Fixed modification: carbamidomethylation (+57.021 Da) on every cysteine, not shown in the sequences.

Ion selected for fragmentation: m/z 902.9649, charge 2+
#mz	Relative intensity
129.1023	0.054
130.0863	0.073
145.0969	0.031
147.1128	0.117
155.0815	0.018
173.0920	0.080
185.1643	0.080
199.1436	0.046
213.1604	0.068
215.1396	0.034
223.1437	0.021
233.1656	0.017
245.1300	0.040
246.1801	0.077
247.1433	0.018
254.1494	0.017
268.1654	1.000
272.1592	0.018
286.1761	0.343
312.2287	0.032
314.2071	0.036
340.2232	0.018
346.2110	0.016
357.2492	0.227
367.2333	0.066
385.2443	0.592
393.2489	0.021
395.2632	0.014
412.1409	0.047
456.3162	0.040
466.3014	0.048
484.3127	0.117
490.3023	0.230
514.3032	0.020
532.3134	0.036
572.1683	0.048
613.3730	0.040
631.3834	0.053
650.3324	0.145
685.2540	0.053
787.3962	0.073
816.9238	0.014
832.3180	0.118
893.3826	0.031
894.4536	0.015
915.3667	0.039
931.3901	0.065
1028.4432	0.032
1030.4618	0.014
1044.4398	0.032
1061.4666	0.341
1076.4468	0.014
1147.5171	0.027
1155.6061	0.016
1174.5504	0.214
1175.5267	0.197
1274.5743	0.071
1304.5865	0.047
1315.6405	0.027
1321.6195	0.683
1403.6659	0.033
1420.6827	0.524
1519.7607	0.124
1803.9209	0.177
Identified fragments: 268.1654 b3-H2O | 1321.6195 y10 | 385.2443 b4 | 1420.6827 y11 | 286.1761 b3 | 1061.4666 y8 | 490.3023 y4 | 357.2492 a4 | 1174.5504 y9 | 650.3324 y5 | 1519.7607 y12 | 484.3127 b5 | 147.1128 y1 | 173.0920 b2 | 185.1643 internal LV-CO | 246.1801 y2 | 787.3962 y6 | 130.0863 y1-NH3 | 213.1604 internal LV | 367.2333 b4-H2O | 129.1023 y1-H2O | 631.3834 b6 | 572.1683 internal CNHC | 466.3014 b5-H2O | 412.1409 internal CNH | 1304.5865 y10-NH3 | 199.1436 internal VV | 245.1300 internal PF | 456.3162 a5 | 613.3730 b6-H2O | 314.2071 internal TLV | 215.1396 internal TL | 1403.6659 y11-NH3 | 1044.4398 y8-NH3 | 312.2287 internal LVV | 145.0969 a2 | 1315.6405 b11 | 393.2489 y3 | 247.1433 internal VF | 155.0815 b2-H2O | 1155.6061 b10 | 346.2110 internal VVF | 894.4536 prec-NH3(2+) | 816.9238 y13(2+)
Putative peptide: ATLVVFICNHCPFVK [99%]
Modified residues: only the fixed ones
Calculated mass: 1803.9164 Da
Error: -0.6 ppm
Matched intensity: 86%
Cleavages seen: 12 of 14
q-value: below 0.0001
From protein: Thioredoxin domain-containing protein (NVIE_011030, A0A060HQ75)
Position in protein: 39-53
Organism: Nitrososphaera viennensis

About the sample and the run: Sampled organism(s): Nitrososphaera viennensis EN76. The sample: strain: EN76; material: cells; treatment: copper limitation (TETA chelator); time: 13 days; extract: TRIzol protein extract. Peptides were generated by digestion with trypsin. Acquisition was done on Q Exactive Plus. Multiply charged fragments may be listed at their singly charged m/z, since the data were charge-deconvoluted.